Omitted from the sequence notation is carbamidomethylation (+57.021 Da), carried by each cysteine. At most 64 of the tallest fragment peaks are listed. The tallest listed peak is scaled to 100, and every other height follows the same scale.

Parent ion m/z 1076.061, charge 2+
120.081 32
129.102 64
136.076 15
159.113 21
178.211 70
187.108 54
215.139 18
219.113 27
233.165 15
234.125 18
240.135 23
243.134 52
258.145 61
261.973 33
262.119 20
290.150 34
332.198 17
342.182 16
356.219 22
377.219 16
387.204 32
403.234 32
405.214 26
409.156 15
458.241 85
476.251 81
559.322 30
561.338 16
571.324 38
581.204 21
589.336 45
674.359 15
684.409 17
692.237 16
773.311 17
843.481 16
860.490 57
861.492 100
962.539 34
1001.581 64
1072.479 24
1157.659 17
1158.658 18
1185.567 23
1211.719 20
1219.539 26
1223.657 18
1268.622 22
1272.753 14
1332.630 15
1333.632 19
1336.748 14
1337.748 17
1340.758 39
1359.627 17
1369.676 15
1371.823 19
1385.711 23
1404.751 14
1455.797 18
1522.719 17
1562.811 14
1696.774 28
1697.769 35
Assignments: none
Potential peptides: not identified
Neutral mass: 2150.107 Da

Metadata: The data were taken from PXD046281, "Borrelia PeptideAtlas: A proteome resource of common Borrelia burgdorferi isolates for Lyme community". Species: Borreliella burgdorferi.